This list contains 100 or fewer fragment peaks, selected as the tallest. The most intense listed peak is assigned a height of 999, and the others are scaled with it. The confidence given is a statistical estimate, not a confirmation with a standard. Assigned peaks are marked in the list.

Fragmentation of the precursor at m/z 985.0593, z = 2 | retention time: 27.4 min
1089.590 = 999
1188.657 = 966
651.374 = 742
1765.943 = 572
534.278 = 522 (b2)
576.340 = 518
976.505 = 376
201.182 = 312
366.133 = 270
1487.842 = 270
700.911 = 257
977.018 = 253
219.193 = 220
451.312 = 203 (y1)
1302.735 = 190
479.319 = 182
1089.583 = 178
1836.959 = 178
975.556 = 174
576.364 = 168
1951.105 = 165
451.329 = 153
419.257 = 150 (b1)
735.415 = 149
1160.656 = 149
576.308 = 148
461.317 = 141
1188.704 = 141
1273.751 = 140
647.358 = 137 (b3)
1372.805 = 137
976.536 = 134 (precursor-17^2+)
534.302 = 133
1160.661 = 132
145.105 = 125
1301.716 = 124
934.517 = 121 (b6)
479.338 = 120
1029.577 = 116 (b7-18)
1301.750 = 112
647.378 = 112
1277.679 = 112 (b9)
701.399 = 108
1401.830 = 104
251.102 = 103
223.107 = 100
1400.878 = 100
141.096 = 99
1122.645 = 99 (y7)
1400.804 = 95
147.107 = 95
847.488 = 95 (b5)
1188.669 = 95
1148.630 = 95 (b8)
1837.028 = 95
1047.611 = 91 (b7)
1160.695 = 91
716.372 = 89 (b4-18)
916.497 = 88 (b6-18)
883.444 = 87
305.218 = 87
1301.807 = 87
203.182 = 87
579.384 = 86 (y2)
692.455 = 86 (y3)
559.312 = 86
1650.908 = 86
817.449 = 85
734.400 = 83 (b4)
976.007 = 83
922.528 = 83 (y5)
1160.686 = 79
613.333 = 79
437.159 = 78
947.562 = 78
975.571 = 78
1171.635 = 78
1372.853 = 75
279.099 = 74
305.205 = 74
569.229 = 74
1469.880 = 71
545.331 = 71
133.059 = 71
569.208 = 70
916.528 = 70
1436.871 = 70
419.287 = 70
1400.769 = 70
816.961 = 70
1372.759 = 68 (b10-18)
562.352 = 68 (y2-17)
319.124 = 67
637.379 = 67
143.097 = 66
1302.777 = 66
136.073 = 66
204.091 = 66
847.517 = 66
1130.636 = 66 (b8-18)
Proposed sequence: [iTRAQ8plex]-NDISLSITELQK[iTRAQ8plex], 90%
Formula: C72[13C]14H149N21[15N]2O28 | Calculated monoisotopic mass: 1968.1353 Da | Intensity explained: 17% | Cleavages seen: 11 of 11 | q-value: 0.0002 | Protein: ATP synthase subunit gamma (Ahy_B10g105266, A0A444X7K4) | Organism: Arachis hypogaea

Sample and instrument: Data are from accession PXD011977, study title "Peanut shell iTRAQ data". The biological source of the sample is Arachis hypogaea. Conditions of this sample: run type: fraction series; material: shell; extract: high-pH reversed-phase peptide fraction; itraq channels: mixed treatment conditions. The digesting enzyme was trypsin. Instrument for these spectra: TripleTOF 5600.